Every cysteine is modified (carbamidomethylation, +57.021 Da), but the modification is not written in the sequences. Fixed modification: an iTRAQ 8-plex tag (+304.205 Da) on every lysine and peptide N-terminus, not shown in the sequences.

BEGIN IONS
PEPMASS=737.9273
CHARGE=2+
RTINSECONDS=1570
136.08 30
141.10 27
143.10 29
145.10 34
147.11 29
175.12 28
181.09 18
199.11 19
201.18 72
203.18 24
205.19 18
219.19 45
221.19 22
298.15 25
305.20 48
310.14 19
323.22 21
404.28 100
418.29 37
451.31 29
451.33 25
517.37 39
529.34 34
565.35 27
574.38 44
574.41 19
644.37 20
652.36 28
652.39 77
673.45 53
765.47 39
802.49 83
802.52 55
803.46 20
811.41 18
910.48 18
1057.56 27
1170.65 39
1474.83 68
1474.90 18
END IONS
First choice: LALNDDLAIGR (good, 90%)
Formula: C57[13C]7H111N18[15N]O20 | Calculated monoisotopic mass: 1473.8458 Da | Explained intensity: 15%
Matched peaks: y1+ = 175.12, b1+ = 418.29, y5+ = 529.34, y6+ = 644.37, y10+ = 1057.56, precursor+ = 1474.83

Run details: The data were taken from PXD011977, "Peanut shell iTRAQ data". Organism: Arachis hypogaea. Sample details: run type: fraction series; material: shell; extract: high-pH reversed-phase peptide fraction; itraq channels: mixed treatment conditions. Protein digestion was performed with trypsin. Data were collected on TripleTOF 5600.